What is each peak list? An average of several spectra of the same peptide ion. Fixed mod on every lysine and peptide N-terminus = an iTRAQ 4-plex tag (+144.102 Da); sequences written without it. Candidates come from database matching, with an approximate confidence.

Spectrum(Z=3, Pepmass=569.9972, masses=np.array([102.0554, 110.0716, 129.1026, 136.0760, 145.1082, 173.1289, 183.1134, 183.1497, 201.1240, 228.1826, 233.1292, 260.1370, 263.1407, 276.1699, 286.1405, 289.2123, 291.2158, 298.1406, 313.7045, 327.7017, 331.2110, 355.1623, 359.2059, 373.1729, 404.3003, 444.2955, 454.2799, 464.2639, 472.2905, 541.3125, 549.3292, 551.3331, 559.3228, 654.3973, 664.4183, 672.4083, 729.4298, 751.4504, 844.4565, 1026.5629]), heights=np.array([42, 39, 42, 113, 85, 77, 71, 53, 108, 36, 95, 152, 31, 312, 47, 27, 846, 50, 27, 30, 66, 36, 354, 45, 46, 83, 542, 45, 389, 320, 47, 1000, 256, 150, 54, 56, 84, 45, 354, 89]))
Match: DVISLGDLSLPYK, probability 0.99
Molecular formula: C73[13C]6H130N16[15N]2O23 | Calculated monoisotopic mass: 1706.9698 Da | Explained intensity: 90% | Bonds covered: 12 of 12 | Organism: Plasmodium falciparum | Order taken from the database: none
Fragment ions: Y immonium = 136.08; whole tag = 145.11; IS-CO internal = 173.13; IS-H2O internal = 183.11; IS internal = 201.12; b1 = 260.14; y3++ = 276.17; LGD internal = 286.14; y1 = 291.22; a2 = 331.21; b2 = 359.21; SLGD internal = 373.17; a3 = 444.30; y2 = 454.28; b3 = 472.29; b4-H2O = 541.31; y3 = 551.33; b4 = 559.32; b5-H2O = 654.40; y4 = 664.42; b5 = 672.41; b6 = 729.43; y5 = 751.45; b7 = 844.46; b9-H2O = 1026.56

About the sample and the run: The sample was taken from Plasmodium falciparum. The method of fragmentation was HCD.